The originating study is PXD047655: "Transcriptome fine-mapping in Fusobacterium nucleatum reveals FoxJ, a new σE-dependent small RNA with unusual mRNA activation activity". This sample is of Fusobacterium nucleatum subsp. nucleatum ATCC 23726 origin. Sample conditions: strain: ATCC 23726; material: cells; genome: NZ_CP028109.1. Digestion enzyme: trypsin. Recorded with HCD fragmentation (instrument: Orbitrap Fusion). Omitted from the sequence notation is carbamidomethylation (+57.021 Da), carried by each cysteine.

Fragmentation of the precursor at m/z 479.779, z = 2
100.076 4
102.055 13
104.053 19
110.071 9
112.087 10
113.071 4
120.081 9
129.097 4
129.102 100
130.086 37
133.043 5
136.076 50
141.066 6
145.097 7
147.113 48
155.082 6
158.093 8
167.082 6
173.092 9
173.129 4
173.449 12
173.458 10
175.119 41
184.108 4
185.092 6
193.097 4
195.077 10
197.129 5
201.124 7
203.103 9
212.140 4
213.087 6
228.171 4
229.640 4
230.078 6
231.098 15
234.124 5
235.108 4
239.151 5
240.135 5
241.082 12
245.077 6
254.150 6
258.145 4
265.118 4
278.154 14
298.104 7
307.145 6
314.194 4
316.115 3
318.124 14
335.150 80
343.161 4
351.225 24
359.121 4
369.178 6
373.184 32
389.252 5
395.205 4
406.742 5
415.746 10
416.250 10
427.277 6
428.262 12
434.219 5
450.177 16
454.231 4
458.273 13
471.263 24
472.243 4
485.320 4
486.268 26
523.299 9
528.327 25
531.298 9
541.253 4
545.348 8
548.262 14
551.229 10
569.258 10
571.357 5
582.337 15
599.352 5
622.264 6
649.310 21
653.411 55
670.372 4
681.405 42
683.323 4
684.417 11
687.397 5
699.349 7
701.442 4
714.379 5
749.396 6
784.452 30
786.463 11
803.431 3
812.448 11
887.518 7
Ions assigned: 104.053 M immonium; 112.087 R-NH3 immonium; 129.102 y1-H2O+; 130.086 y1-NH3+; 145.097 a2+; 147.113 y1+; 155.082 b2-H2O+; 173.092 b2+; 254.150 b3-H2O+; 278.154 y2+; 428.262 b4+; 471.263 parent-NH3++; 531.298 y5+; 582.337 b6+; 653.411 a7+; 670.372 y6-NH3+; 681.405 b7+; 687.397 y6+; 784.452 a8+; 786.463 y7+; 812.448 b8+; 887.518 y8+
Possible sequences:
- ATVRPGVMK 0.99
Elemental formula: C41H75N13O11S
Theoretical neutral mass: 957.5430 Da
Protein: Electron transfer flavoprotein FAD-binding domain protein (etfA, D5RDU7)
Location: 217-225
Measured neutral mass: 957.543 Da